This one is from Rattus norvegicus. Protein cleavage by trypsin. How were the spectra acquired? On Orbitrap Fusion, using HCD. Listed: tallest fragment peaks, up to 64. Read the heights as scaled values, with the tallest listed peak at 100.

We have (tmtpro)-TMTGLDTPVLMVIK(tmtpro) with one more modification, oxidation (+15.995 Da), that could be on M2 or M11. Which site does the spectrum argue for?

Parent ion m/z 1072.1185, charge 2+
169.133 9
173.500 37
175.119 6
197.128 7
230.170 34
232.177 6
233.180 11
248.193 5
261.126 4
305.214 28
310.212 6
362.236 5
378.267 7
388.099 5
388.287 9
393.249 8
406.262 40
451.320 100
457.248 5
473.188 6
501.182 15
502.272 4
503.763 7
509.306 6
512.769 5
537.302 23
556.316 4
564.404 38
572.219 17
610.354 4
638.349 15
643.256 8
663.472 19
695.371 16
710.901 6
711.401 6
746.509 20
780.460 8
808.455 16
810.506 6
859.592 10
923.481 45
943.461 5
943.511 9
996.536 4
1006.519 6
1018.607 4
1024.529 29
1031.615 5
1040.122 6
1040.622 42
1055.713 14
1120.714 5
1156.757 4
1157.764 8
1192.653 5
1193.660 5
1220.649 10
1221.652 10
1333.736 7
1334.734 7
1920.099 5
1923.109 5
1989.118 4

The location is M11: (tmtpro)-TMTGLDTPVLM(ox)VIK(tmtpro). Putting the modification on M11 matches b2+ at 537.302, b6+ at 923.481 and b7+ at 1024.529; putting it on M2 does not.

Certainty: 0.99
Annotated peaks: 451.320 -> y1+, 564.404 -> y2+, 663.472 -> y3+, 810.506 -> y4+, 406.262 -> b1+, 537.302 -> b2+, 638.349 -> b3+, 695.371 -> b4+, 808.455 -> b5+, 923.481 -> b6+, 1024.529 -> b7+, 1220.649 -> b9+, 1333.736 -> b10+, 746.509 -> y4-CH4SO+, 859.592 -> y5-CH4SO+, 1055.713 -> y7-CH4SO+, 1156.757 -> y8-CH4SO+, 1006.519 -> b7-H2O+, 378.267 -> a1+, 509.306 -> a2+, 610.354 -> a3+, 780.460 -> a5+, 996.536 -> a7+, 1192.653 -> a9+, 1040.122 -> prec-CH4SO++, 169.133 -> int(PV-CO), 197.128 -> int(PV), 261.126 -> int(LM(ox)), 310.212 -> int(PVL), 457.248 -> int(PVLM(ox)), 556.316 -> int(PVLM(ox)V), 305.214 -> cleaved tag, 1193.660 -> a9+ iso1, 1221.652 -> b9+ iso1, 1334.734 -> b10+ iso1